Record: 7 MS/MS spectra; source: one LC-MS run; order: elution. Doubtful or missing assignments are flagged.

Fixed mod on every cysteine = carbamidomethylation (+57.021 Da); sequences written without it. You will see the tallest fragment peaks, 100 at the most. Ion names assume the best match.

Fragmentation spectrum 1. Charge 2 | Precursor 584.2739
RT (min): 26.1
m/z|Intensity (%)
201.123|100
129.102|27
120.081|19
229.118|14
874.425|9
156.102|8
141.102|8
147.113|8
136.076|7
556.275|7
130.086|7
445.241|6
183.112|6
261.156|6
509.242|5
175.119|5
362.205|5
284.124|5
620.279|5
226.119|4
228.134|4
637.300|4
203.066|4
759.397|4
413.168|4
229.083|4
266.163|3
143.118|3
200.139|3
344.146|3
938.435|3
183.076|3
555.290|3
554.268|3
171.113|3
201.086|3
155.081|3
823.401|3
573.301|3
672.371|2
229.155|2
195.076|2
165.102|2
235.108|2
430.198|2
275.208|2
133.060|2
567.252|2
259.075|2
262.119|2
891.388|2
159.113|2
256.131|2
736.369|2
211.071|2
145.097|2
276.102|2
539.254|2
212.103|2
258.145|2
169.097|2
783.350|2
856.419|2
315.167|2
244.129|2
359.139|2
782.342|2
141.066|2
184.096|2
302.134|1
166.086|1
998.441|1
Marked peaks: 147.113 y1 +K, 261.156 y2 +N, 362.205 y3 +T, 509.242 y4 +M(+15.99), 637.300 y5 +Q, 736.369 y6 +V, 823.401 y7 +S, 938.435 y8 +D, 229.118 b2 +DI, 344.146 b3 +D, 129.102 y1-H2O, 130.086 y1-NH3, 244.129 y2-NH3, 445.241 y4-CH4SO, 573.301 y5-CH4SO, 620.279 y5-NH3, 672.371 y6-CH4SO, 759.397 y7-CH4SO, 874.425 y8-CH4SO, 413.168 b4-H2O, 201.123 a2, 200.139 internal VQ-CO, 203.066 internal DS, 228.134 internal VQ, 276.102 internal QM(+15.99), 284.124 internal DSV-H2O, 302.134 internal DSV, 315.167 internal SVQ, 430.198 internal DSVQ
Peptide call: DIDSVQM(+15.99)TNK at M+1
Confidence: 99%
Alternative assignments: none

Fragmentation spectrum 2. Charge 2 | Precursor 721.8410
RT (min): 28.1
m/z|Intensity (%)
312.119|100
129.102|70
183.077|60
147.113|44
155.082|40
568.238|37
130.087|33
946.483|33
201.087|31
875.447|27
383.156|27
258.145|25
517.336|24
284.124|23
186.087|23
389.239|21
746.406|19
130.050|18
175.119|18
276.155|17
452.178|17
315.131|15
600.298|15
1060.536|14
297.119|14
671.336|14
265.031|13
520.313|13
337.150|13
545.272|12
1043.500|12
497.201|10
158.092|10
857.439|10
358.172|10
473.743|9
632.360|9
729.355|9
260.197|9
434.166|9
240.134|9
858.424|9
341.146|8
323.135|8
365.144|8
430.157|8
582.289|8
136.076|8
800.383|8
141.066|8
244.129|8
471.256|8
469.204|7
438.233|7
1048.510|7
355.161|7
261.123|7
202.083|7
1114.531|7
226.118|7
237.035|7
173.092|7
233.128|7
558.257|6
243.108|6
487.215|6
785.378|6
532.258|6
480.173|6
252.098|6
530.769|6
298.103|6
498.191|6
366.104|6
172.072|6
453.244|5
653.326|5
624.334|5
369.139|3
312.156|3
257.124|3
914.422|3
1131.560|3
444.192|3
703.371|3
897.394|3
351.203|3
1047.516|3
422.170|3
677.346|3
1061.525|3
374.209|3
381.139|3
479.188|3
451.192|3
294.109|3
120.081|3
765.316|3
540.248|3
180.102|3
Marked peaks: 147.113 y1 +K, 276.155 y2 +E, 389.239 y3 +L, 517.336 y4 +K, 632.360 y5 +D, 746.406 y6 +N, 875.447 y7 +E, 438.233 y7++, 946.483 y8 +A, 473.743 y8++, 1060.536 y9 +N, 530.769 y9++, 1131.560 y10 +A, 201.087 b2 +EA, 312.119 b3 +E(-18.01), 383.156 b4 +A, 497.201 b5 +N, 568.238 b6 +A, 129.102 y1-H2O, 130.087 y1-NH3, 258.145 y2-H2O, 857.439 y7-H2O, 858.424 y7-NH3, 1043.500 y9-NH3, 1114.531 y10-NH3, 183.077 b2-H2O, 294.109 b3-H2O, 365.144 b4-H2O, 479.188 b5-H2O, 480.173 b5-NH3, 173.092 a2, 284.124 a3, 355.161 a4, 469.204 a5, 158.092 internal AN-CO, 186.087 internal AN, 244.129 internal DK, 257.124 internal ANA, 297.119 internal E(-18.01)AN, 315.131 internal NAE, 358.172 internal NDK, 430.157 internal AEND, 471.256 internal NDKL, 487.215 internal ENDK
Peptide call: EAE(-18.01)ANAENDKLEK
Confidence: 85%
Alternative assignments: other (15%)

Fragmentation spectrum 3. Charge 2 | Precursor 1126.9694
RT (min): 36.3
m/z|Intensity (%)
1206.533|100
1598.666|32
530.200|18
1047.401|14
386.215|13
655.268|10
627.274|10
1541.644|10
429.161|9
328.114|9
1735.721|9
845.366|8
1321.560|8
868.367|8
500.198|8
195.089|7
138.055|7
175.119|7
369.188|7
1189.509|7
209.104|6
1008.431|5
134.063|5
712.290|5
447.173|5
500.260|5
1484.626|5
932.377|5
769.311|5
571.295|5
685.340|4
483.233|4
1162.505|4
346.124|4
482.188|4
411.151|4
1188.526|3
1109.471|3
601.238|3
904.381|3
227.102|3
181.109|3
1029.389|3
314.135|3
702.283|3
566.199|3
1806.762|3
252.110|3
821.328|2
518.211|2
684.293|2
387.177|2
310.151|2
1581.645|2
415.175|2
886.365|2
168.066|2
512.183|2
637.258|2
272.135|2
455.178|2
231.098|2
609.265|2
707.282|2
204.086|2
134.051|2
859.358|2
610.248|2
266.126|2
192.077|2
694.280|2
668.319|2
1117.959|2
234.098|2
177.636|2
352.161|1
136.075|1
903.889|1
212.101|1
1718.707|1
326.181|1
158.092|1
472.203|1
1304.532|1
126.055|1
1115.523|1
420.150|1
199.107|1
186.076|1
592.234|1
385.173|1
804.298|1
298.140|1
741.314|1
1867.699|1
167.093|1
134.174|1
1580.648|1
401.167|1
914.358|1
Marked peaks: 175.119 y1 +R, 386.215 y3 +PN, 500.260 y4 +N, 571.295 y5 +A, 685.340 y6 +N, 845.366 y7 +C, 1008.431 y8 +Y, 1109.471 y9 +T, 1206.533 y10 +P, 1321.560 y11 +D, 1484.626 y12 +Y, 1541.644 y13 +G, 1598.666 y14 +G, 1735.721 y15 +H, 868.367 y15++, 1806.762 y16 +A, 903.889 y16++, 346.124 b3 +DSE(+14.02), 447.173 b4 +T, 518.211 b5 +A, 655.268 b6 +H, 712.290 b7 +G, 769.311 b8 +G, 932.377 b9 +Y, 1047.401 b10 +D, 158.092 y1-NH3, 272.135 y2-NH3, 369.188 y3-NH3, 483.233 y4-NH3, 1188.526 y10-H2O, 1189.509 y10-NH3, 1304.532 y11-NH3, 1580.648 y14-H2O, 1581.645 y14-NH3, 1718.707 y15-NH3, 859.358 y15-H2O++, 328.114 b3-H2O, 429.161 b4-H2O, 500.198 b5-H2O, 637.258 b6-H2O, 694.280 b7-H2O, 914.358 b9-H2O, 1029.389 b10-H2O, 627.274 a6, 684.293 a7, 741.314 a8, 904.381 a9, 1117.959 prec-H2O++, 167.093 internal HG-CO, 181.109 internal AH-CO, 195.089 internal HG, 199.107 internal PT, 209.104 internal AH, 212.101 internal NP, 231.098 internal SE(+14.02), 252.110 internal HGG, 266.126 internal AHG, 310.151 internal TAH, 314.135 internal DPT, 415.175 internal HGGY, 707.282 internal PTYCNA, 136.075 imm(Y)
Peptide call: DSE(+14.02)TAHGGYDPTYCNANPNR
Confidence: 75%
Alternative assignments: D(+14.02)SETAHGGYDPTYCNANPNR (10%)
Localization is not certain.

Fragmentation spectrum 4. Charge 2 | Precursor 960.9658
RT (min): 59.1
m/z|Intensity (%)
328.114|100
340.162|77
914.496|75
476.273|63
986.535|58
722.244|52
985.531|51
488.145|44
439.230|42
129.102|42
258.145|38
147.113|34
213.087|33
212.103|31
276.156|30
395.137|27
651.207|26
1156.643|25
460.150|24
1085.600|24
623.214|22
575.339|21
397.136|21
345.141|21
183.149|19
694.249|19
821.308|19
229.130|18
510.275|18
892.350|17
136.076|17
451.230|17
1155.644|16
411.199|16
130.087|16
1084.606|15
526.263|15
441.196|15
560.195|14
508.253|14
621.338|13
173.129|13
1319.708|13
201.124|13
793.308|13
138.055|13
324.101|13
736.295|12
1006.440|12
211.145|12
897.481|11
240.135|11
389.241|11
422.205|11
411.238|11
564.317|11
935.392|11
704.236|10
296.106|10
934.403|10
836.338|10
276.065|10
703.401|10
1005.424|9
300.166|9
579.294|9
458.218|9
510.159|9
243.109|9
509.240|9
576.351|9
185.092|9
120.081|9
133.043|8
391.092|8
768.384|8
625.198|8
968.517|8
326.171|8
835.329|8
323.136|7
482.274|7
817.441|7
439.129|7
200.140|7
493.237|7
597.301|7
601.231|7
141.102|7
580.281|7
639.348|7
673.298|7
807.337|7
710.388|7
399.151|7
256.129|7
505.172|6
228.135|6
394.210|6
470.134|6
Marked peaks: 147.113 y1 +K, 276.156 y2 +E, 389.241 y3 +I, 476.273 y4 +S, 575.339 y5 +V, 703.401 y6 +Q, 817.441 y7 +N, 914.496 y8 +P, 985.531 y9 +A, 1084.606 y10 +V, 1155.644 y11 +A, 211.145 b2 +IP, 326.171 b3 +D, 441.196 b4 +D, 601.231 b5 +C, 835.329 b7 +YA, 934.403 b8 +V, 1005.424 b9 +A, 129.102 y1-H2O, 130.087 y1-NH3, 258.145 y2-H2O, 897.481 y8-NH3, 968.517 y9-NH3, 183.149 a2, 807.337 a7, 328.114 internal PDD, 340.162 internal PNQ, 391.092 internal DDC, 395.137 internal CYA, 411.199 internal APNQ, 439.129 internal DCY, 439.230 internal PNQV, 488.145 internal PDDC, 526.263 internal PNQVS, 639.348 internal PNQVSI, 651.207 internal PDDCY, 722.244 internal PDDCYA, 133.043 imm(C(cam)), 136.076 imm(Y), 836.338 b7 isotope, 986.535 y9 isotope, 1085.600 y10 isotope, 1156.643 y11 isotope
Peptide call: IPDDCYAVAPNQVSIEK at M+2
Confidence: 99%
Alternative assignments: none

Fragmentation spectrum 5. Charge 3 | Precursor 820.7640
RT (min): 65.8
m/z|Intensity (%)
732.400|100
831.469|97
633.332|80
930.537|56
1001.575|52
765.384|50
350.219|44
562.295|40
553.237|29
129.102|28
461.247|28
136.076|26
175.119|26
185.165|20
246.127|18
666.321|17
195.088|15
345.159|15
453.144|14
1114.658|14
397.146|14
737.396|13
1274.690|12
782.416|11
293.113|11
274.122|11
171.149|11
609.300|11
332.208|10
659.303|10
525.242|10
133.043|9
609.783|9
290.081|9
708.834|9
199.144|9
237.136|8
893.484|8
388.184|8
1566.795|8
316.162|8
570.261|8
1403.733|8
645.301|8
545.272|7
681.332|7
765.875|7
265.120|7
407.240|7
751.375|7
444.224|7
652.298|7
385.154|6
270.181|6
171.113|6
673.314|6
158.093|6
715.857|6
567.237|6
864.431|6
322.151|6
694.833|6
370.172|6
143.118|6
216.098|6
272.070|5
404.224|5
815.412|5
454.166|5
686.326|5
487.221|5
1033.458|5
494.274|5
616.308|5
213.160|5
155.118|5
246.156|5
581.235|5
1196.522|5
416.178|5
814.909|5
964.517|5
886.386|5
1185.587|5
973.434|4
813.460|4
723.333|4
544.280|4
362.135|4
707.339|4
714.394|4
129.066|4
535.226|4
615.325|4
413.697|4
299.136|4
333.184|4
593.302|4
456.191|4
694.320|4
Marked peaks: 175.119 y1 +R, 246.156 y2 +A, 404.224 y4 +AS, 461.247 y5 +G, 562.295 y6 +T, 633.332 y7 +A, 732.400 y8 +V, 831.469 y9 +V, 930.537 y10 +V, 1001.575 y11 +A, 1114.658 y12 +L, 1274.690 y13 +C, 1403.733 y14 +E, 1566.795 y15 +Y, 213.160 b2 +IV, 350.219 b3 +H, 407.240 b4 +G, 494.274 b5 +S, 609.300 b6 +D, 666.321 b7 +G, 765.384 b8 +V, 893.484 b9 +K, 1185.587 b11 +YE, 593.302 b11++, 673.314 b12++ +C, 814.909 b15++ +LAV, 158.093 y1-NH3, 316.162 y3-NH3, 444.224 y5-NH3, 544.280 y6-H2O, 545.272 y6-NH3, 615.325 y7-H2O, 616.308 y7-NH3, 714.394 y8-H2O, 813.460 y9-H2O, 332.208 b3-H2O, 185.165 a2, 737.396 a8, 129.066 internal GA, 143.118 internal AV-CO, 171.113 internal AV, 171.149 internal VV-CO, 195.088 internal HG, 199.144 internal VV, 216.098 internal GAS, 237.136 internal VH, 246.127 internal CL-CO, 265.120 internal YE-CO, 270.181 internal AVV, 272.070 internal EC-H2O, 274.122 internal CL, 290.081 internal EC, 293.113 internal YE, 345.159 internal CLA, 397.146 internal HGSD, 453.144 internal YEC, 581.235 internal KYEC, 133.043 imm(C(cam)), 136.076 imm(Y), 815.412 b15++ isotope
Peptide call: IVHGSDGVKYECLAVVVATGASAR at M+1
Confidence: 99%
Alternative assignments: none

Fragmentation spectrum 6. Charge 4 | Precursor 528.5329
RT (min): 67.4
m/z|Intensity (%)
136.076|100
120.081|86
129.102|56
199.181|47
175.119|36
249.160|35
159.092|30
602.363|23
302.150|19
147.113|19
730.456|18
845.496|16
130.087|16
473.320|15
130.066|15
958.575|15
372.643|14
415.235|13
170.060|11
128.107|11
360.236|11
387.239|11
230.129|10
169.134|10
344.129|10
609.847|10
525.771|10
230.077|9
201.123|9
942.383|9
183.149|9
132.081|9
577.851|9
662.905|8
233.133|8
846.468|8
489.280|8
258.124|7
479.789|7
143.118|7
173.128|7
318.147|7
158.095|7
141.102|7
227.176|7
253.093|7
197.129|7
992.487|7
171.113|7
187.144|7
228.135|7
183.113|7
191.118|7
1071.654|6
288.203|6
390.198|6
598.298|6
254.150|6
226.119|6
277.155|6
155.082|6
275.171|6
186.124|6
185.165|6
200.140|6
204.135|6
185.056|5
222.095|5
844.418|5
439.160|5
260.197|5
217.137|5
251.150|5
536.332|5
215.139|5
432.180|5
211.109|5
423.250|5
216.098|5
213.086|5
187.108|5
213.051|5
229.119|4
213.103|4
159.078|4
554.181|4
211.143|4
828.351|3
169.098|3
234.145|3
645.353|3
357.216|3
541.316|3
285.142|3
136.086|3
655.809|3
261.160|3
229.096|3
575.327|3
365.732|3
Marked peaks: 175.119 y1 +R, 360.236 y3 +GK, 473.320 y4 +L, 602.363 y5 +E, 730.456 y6 +K, 365.732 y6++, 423.250 y7++ +D, 958.575 y8 +L, 479.789 y8++, 1071.654 y9 +I, 536.332 y9++, 609.847 y10++ +M(+15.99), 277.155 b2 +YI, 158.095 y1-NH3, 357.216 y6-NH3++, 577.851 y10-CH4SO++, 249.160 a2, 318.147 internal GLM(+15.99), 136.076 imm(Y)
Peptide call: YIDNNTGLM(+15.99)ILDKELGKR at M+2
Confidence: 98%
Alternative assignments: none

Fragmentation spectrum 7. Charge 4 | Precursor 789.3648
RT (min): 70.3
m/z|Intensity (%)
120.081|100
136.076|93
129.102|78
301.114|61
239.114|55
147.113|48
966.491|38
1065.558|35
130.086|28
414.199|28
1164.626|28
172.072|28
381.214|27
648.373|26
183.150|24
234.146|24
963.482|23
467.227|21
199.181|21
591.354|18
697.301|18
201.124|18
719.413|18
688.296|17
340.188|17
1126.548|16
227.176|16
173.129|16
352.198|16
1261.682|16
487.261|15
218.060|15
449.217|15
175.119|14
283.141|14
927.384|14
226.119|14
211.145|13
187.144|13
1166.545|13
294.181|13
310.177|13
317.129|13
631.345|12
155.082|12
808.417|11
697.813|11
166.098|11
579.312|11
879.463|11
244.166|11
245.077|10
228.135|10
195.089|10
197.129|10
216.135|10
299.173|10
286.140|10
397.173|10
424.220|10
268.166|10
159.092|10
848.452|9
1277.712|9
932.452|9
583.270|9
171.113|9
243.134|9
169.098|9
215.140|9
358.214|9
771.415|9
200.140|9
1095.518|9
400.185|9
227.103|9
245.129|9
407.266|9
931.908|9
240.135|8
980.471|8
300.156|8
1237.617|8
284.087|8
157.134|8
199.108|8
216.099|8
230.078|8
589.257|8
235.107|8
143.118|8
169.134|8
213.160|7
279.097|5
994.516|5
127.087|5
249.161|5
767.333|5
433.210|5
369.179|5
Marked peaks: 147.113 y1 +K, 234.146 y2 +S, 381.214 y3 +F, 591.354 y5 +PL, 648.373 y6 +G, 719.413 y7 +A, 848.452 y8 +E, 963.482 y9 +D, 1126.548 y10 +Y, 239.114 b2 +HT, 352.198 b3 +I, 467.227 b4 +D, 697.301 b11++, 129.102 y1-H2O, 130.086 y1-NH3, 216.135 y2-H2O, 631.345 y6-NH3, 449.217 b4-H2O, 688.296 b11-H2O++, 226.119 internal AGP, 268.166 internal GPL, 358.214 internal PLF, 120.081 imm(F), 136.076 imm(Y)
Peptide call: HTIDTRDEFYDKENDFYDEAGPLFSK at M+2
Confidence: 95%
Alternative assignments: none

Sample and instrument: In terms of species, the sample is from Treponema denticola ATCC 35405. SDS-PAGE for 6 min, in-gel trypsin digestion, Orbitrap (Q Exactive) LC-MS/MS, label-free quantification with MaxQuant. The sample: strain: ATCC 35405. The digesting enzyme was trypsin. Measured on Q Exactive (HCD).